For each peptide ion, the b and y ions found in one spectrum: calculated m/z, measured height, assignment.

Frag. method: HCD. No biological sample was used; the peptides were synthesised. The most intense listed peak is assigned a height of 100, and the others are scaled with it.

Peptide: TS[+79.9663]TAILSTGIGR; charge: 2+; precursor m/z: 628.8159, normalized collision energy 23
BEGIN PEAKS
<175.12, 3> = y1
<232.14, 12> = y2
<269.05, 5> = b2
<345.22, 5> = y3
<370.10, 2> = b3
<402.25, 16> = y4
<441.14, 15> = b4
<503.29, 18> = y5
<554.22, 14> = b5
<590.33, 79> = y6
<667.31, 5> = b6
<703.41, 100> = y7
<816.49, 35> = y8
<887.53, 14> = y9
<988.58, 9> = y10
END PEAKS

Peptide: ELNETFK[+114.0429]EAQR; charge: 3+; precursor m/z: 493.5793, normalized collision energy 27
BEGIN PEAKS
<175.12, 14> = y1
<187.61, 3> = y3^2
<243.13, 11> = b2
<303.18, 18> = y2
<373.20, 52> = y5^2
<374.21, 58> = y3
<446.74, 40> = y6^2
<497.26, 35> = y7^2
<503.26, 100> = y4
<553.26, 9> = b8^2
<561.78, 17> = y8^2
<618.80, 25> = y9^2
<675.34, 4> = y10^2
<734.34, 4> = b6
<745.40, 28> = y5
<892.46, 14> = y6
<993.51, 18> = y7
END PEAKS

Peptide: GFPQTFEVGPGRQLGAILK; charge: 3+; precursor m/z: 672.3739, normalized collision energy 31
BEGIN PEAKS
<147.11, 28> = y1
<205.10, 11> = b2
<260.20, 26> = y2
<373.28, 5> = y3
<501.34, 3> = y5
<526.83, 1> = y10^2
<555.34, 12> = y11^2
<604.88, 15> = y12^2
<669.40, 18> = y13^2
<742.93, 31> = y14^2
<793.46, 100> = y15^2
<857.49, 35> = y16^2
<906.01, 57> = y17^2
<1109.68, 7> = y11
END PEAKS

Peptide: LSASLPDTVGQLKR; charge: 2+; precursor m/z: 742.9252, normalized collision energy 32
BEGIN PEAKS
<175.12, 5> = y1
<201.12, 8> = b2
<272.16, 3> = b3
<303.21, 1> = y2
<359.19, 13> = b4
<401.25, 2> = y7^2
<416.30, 1> = y3
<472.28, 3> = b5
<507.29, 21> = y9^2
<563.83, 5> = y10^2
<601.38, 9> = y5
<607.35, 2> = y11^2
<642.87, 2> = y12^2
<686.38, 2> = y13^2
<700.45, 4> = y6
<801.49, 14> = y7
<916.52, 5> = y8
<1013.57, 100> = y9
<1126.66, 5> = y10
<1213.69, 5> = y11
<1284.73, 3> = y12
END PEAKS

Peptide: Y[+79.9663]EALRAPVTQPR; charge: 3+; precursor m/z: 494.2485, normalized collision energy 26
BEGIN PEAKS
<175.12, 2> = y1
<251.14, 2> = y4^2
<272.17, 7> = y2
<349.20, 14> = y6^2
<357.15, 3> = b5^2
<373.08, 18> = b2
<392.67, 5> = b6^2
<400.23, 5> = y3
<441.20, 7> = b7^2
<444.12, 5> = b3
<462.77, 12> = y8^2
<501.28, 39> = y4
<519.31, 23> = y9^2
<541.26, 2> = b9^2
<554.83, 100> = y10^2
<600.35, 11> = y5
<619.35, 17> = y11^2
<697.40, 14> = y6
<713.30, 10> = b5
<768.44, 2> = y7
<784.34, 25> = b6
<980.46, 4> = b8
END PEAKS

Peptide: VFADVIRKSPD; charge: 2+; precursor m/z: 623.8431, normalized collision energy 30
BEGIN PEAKS
<134.04, 5> = y1
<231.10, 55> = y2
<247.14, 48> = b2
<318.13, 15> = y3
<318.18, 8> = b3
<407.74, 7> = y7^2
<433.21, 11> = b4
<465.26, 5> = y8^2
<500.77, 48> = y9^2
<508.80, 14> = b9^2
<532.28, 5> = b5
<602.33, 9> = y5
<715.41, 19> = y6
<814.48, 16> = y7
<929.51, 29> = y8
<1000.54, 100> = y9
<1016.59, 22> = b9
END PEAKS

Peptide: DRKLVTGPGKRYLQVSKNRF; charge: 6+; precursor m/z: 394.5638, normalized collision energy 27
BEGIN PEAKS
<166.09, 23> = y1
<257.16, 27> = b4^2
<272.14, 10> = b2
<306.70, 10> = b5^2
<326.18, 23> = y5^2
<357.22, 7> = b6^2
<375.72, 37> = y6^2
<385.73, 53> = b7^2
<400.23, 53> = b3
<434.26, 17> = b8^2
<436.23, 70> = y3
<437.58, 17> = y10^3
<480.28, 13> = y11^3
<496.29, 10> = y8^2
<499.29, 100> = y12^3
<513.31, 13> = b4
<531.64, 67> = y13^3
<538.31, 7> = b14^3
<550.65, 73> = y14^3
<564.33, 23> = y4
<584.33, 80> = y15^3
<612.38, 3> = b5
<651.36, 47> = y5
<748.43, 10> = y12^2
<750.43, 13> = y6
END PEAKS

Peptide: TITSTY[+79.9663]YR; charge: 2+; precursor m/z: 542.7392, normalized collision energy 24
BEGIN PEAKS
<215.14, 30> = b2
<316.19, 6> = b3
<338.18, 1> = y2
<435.67, 11> = y6^2
<492.22, 1> = y7^2
<581.21, 4> = y3
<682.26, 8> = y4
<769.29, 20> = y5
<870.34, 100> = y6
END PEAKS

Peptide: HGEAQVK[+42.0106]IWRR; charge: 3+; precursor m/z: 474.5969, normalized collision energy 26
BEGIN PEAKS
<175.12, 4> = y1
<195.09, 7> = b2
<324.13, 2> = b3
<395.17, 1> = b4
<396.70, 1> = b7^2
<514.31, 1> = y7^2
<517.30, 1> = y3
<523.23, 3> = b5
<549.83, 9> = y8^2
<614.35, 18> = y9^2
<622.29, 3> = b6
<624.34, 5> = b10^2
<630.38, 1> = y4
<642.86, 100> = y10^2
<792.40, 2> = b7
END PEAKS